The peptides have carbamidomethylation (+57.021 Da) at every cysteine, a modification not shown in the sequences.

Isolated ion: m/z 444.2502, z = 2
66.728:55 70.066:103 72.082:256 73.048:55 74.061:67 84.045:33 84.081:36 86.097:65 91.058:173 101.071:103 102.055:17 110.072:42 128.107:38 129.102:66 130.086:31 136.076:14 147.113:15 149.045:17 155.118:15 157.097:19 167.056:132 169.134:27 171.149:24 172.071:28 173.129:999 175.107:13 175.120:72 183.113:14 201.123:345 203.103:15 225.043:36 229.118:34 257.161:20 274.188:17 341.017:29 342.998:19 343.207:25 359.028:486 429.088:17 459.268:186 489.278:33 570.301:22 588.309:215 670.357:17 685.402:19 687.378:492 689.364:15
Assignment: TVVEGQVR
Probability: 99%
Lower-ranked matches: n/a
Elemental formula: C37H66N12O13
Monoisotopic mass: 886.4872 Da
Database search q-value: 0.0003
Protein: Lipoprotein (MXAN_1689, Q1DBN2)
Species: Myxococcus xanthus
Neutral mass: 886.486 Da
Annotation: 175.12 -> y1 +R | 274.19 -> y2 +V | 459.27 -> y4 +GQ | 588.31 -> y5 +E | 687.38 -> y6 +V | 201.12 -> b2 +TV | 257.16 -> y2-NH3 | 570.30 -> y5-H2O | 670.36 -> y6-NH3 | 183.11 -> b2-H2O | 74.06 -> a1 | 173.13 -> a2 | 229.12 -> VE internal | 72.08 -> Imm-V | 84.05 -> Imm-E-H2O | 101.07 -> Imm-Q | 102.06 -> Imm-E

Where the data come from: The sample was obtained from Myxococcus xanthus DK 1622. Recorded for this sample: strain: DK1622 derivative. The proteins were cleaved with trypsin. Source instrument: Q Exactive.